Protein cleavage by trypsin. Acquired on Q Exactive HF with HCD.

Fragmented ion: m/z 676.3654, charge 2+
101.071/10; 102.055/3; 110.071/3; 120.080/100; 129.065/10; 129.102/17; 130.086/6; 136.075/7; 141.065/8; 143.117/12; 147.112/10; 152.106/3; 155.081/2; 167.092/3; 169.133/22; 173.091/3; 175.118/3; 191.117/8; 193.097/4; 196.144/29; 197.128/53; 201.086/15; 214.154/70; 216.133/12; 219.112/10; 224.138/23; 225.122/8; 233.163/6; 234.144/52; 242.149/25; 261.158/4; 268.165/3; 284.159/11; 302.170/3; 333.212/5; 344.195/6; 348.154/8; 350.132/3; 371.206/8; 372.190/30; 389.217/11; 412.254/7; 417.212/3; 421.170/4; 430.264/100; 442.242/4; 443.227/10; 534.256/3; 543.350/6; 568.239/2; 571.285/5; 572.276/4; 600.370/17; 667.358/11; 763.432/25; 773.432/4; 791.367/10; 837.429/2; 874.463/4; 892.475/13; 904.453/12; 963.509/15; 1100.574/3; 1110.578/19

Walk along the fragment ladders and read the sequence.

Neutral mass 1350.716 Da (precursor m/z 676.3654, 2+).

Beginning at water plus a proton (19.018), read the y ions from the C-terminus:
y1 147.112: +128.094 = K
y2 234.144: +87.032 = S
y3 333.212: +99.068 = V
y4 430.264: +97.052 = P
y5 543.350: +113.086 = L/I
y6 600.370: +57.020 = G
y7 763.432: +163.062 = Y
y8 892.475: +129.043 = E
y9 963.509: +71.034 = A
y10 1110.578: +147.069 = F
Between the last y ion and the whole peptide (MH+): 241.15 = a gap that fits L/I + Q (order open)

We read the b series from the N-terminus, starting from a proton (1.007):
b2 242.149: +241.142 = a gap that fits L/I + Q (order open)
b3 389.217: +147.068 = F

Sequence with mass gaps: [241.142]FAEYGLPVSK. L is written for L/I.

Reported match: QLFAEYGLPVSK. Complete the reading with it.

QL weighs 241.143, for the gap of 241.142.
Calculated mass 1350.718 Da; observed 1350.716 Da.

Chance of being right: 0.99
Fragment assignments: 101.071 = a1, 102.055 = imm. E, 120.080 = imm. F, 129.102 = y1-H2O, 130.086 = y1-NH3, 136.075 = imm. Y, 147.112 = y1, 169.133 = internal-PV-CO, 173.091 = internal-AE-CO, 191.117 = internal-FA-CO, 197.128 = internal-PV, 201.086 = internal-AE, 214.154 = a2, 216.133 = y2-H2O, 219.112 = internal-FA, 224.138 = b2-H2O, 225.122 = b2-NH3, 233.163 = internal-LF-CO, 234.144 = y2, 242.149 = b2, 261.158 = internal-LF, 268.165 = internal-GLP, 284.159 = internal-PVS, 333.212 = y3, 348.154 = internal-FAE, 350.132 = internal-EYG, 371.206 = b3-H2O, 372.190 = b3-NH3, 389.217 = b3, 412.254 = y4-H2O, 421.170 = internal-AEYG, 430.264 = y4, 442.242 = b4-H2O, 443.227 = b4-NH3, 543.350 = y5, 571.285 = b5-H2O, 600.370 = y6, 667.358 = precursor-H2O^2+, 763.432 = y7, 791.367 = b7-H2O, 874.463 = y8-H2O, 892.475 = y8, 904.453 = b8-H2O, 963.509 = y9, 1100.574 = b10-H2O, 1110.578 = y10